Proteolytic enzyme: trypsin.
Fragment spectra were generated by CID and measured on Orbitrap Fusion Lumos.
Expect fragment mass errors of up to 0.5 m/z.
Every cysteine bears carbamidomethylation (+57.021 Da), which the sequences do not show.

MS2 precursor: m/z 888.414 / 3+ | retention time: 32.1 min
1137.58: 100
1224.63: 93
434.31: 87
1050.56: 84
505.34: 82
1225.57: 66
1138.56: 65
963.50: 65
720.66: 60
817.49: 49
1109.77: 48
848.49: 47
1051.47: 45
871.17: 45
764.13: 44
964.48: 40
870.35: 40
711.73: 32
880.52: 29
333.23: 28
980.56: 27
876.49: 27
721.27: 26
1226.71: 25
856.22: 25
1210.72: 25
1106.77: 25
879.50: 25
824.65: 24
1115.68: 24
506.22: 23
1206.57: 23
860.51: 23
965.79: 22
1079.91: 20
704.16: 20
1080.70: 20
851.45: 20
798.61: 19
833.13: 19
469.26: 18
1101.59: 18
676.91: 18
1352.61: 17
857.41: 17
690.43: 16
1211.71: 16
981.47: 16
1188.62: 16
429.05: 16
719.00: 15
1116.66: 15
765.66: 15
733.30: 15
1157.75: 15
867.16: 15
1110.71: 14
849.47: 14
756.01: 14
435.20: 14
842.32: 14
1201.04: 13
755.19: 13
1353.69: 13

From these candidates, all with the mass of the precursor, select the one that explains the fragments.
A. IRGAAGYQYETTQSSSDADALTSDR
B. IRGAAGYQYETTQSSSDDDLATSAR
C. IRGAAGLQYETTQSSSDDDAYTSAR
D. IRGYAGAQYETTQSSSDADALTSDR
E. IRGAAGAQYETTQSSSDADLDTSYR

IRGAAGYQYETTQSSSDDDLATSAR (B). Count the b and y ions that match: 15 for A, 22 for B, 5 for C, 15 for D and 2 for E.

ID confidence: almost certain
Peak identities:
m/z 333.23: y(3)
m/z 434.31: y(4)
m/z 505.34: y(5)
m/z 733.30: y(7)
m/z 848.49: y(8)
m/z 963.50: y(9)
m/z 1050.56: y(10)
m/z 1137.58: y(11)
m/z 1224.63: y(12)
m/z 1352.61: y(13)
m/z 676.91: y(13)++
m/z 469.26: b(5)
m/z 817.49: b(8)
m/z 980.56: b(9)
m/z 1210.72: b(11)
m/z 720.66: b(13)++
m/z 764.13: b(14)++
m/z 1079.91: b(20)++
m/z 1115.68: b(21)++
m/z 1206.57: y(12)-H2O
m/z 1188.62: y(23)-H2O++
m/z 798.61: b(15)-H2O++
m/z 1106.77: b(21)-H2O++
m/z 435.20: y(4) isotope
m/z 506.22: y(5) isotope
m/z 849.47: y(8) isotope
m/z 964.48: y(9) isotope
m/z 981.47: b(9) isotope
m/z 1051.47: y(10) isotope
m/z 1138.56: y(11) isotope
m/z 1211.71: b(11) isotope
m/z 1225.57: y(12) isotope
m/z 1353.69: y(13) isotope